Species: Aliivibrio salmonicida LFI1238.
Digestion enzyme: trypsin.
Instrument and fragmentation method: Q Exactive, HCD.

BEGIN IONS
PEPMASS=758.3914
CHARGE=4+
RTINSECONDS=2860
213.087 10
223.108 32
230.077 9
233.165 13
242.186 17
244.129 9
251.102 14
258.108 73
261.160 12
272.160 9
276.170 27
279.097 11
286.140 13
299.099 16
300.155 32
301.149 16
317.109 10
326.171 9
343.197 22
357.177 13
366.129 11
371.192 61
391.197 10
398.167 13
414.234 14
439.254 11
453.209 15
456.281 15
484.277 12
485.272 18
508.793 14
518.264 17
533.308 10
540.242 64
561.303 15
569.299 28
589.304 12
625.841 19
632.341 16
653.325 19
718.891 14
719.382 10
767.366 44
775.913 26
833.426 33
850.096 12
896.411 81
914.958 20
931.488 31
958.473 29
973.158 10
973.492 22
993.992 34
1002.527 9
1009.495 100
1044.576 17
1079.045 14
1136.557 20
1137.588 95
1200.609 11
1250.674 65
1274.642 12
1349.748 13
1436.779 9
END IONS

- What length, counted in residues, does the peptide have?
  The peptide has 27 residues.

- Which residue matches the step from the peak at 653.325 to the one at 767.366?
  Between the peaks lies a gap of 114.041, matching asparagine (N), for which the residue mass is 114.043.

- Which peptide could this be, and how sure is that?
  IGEAIFKDGIASYDNSVIKIENISYDR
P(correct): 0.99

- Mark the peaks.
  223.108 (int(SY-CO)) | 230.077 (int(DN)) | 233.165 (int(IF-CO)) | 242.186 (int(IK)) | 244.129 (int(KD)) | 251.102 (int(SY)) | 258.108 (int(GEA)) | 261.160 (int(IF)) | 272.160 (a3) | 276.170 (int(FK)) | 279.097 (int(YD)) | 286.140 (int(DGI)) | 299.099 (int(DNS-H2O)) | 300.155 (b3) | 301.149 (int(KDG)) | 317.109 (int(DNS)) | 343.197 (a4) | 357.177 (int(IEN)) | 366.129 (int(SYD)) | 371.192 (b4) | 391.197 (int(FKD)) | 414.234 (int(KDGI)) | 453.209 (y3) | 456.281 (a5) | 484.277 (b5) | 485.272 (int(KIEN)) | 540.242 (y4) | 569.299 (y9++) | 625.841 (y10++) | 653.325 (y5) | 718.891 (y12++) | 767.366 (y6) | 775.913 (y13++) | 833.426 (y14++) | 896.411 (y7) | 914.958 (y15++) | 931.488 (b9) | 958.473 (y16++) | 973.158 (y26+++) | 973.492 (y26+++ iso1) | 993.992 (y17++) | 1002.527 (b19-H2O++) | 1009.495 (y8) | 1044.576 (b10) | 1079.045 (y19++) | 1136.557 (y20++) | 1137.588 (y9) | 1200.609 (y21++) | 1250.674 (y10) | 1349.748 (y11) | 1436.779 (y12)

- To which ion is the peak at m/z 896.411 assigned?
  That's y7 at m/z 896.411, in other words the last 7 residues (ENISYDR), charge 1+.

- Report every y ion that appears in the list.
  y3, y4, y5, y6, y7, y8, y9, y10, y11, y12, y13, y14, y15, y16, y17, y19, y20, y21 and y26.

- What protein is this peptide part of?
  Lipoprotein (VSAL_I2040, B6EHR3), residues 27 to 53.